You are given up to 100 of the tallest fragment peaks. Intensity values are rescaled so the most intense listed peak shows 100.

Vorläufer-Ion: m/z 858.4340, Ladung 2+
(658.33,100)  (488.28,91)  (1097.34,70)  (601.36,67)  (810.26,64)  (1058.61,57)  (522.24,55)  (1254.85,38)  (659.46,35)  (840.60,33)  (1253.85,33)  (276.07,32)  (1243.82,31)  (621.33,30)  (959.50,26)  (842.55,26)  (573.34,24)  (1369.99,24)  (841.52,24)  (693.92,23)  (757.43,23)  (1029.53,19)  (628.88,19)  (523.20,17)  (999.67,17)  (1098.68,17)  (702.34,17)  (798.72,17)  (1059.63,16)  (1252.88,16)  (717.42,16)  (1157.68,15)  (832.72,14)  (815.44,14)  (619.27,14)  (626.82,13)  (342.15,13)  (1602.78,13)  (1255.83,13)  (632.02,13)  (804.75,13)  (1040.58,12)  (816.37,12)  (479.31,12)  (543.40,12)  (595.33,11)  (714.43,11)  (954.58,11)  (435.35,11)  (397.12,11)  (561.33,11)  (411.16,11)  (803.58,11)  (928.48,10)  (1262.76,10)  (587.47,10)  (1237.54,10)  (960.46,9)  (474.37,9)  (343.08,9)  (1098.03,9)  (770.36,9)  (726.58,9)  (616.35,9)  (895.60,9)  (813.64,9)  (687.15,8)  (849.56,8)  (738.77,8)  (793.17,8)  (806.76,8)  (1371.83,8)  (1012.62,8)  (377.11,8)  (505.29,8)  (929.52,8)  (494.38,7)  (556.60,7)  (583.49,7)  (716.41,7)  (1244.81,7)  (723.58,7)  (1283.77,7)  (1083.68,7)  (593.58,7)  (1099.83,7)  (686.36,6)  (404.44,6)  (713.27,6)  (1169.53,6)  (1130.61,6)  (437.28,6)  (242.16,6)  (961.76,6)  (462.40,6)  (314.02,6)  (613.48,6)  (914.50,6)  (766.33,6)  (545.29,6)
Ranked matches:
1. AM[Oxidation]AALGGEIEVPTLDGR (confidence 50%)
Fragment ions: 561.33 y5, 658.33 y6, 757.43 y7, 999.67 y9, 593.58 y11++, 474.37 b5, 717.42 b8, 959.50 b10, 1058.61 b11, 543.40 y5-H2O, 1040.58 b11-H2O, 849.56 parent-H2O++, 659.46 y6 iso1, 960.46 b10 iso1, 1059.63 b11 iso1

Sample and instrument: Cleaved with trypsin. Note that fragmentation was by CID. Low-resolution MS/MS; allow 0.5 m/z on fragment masses.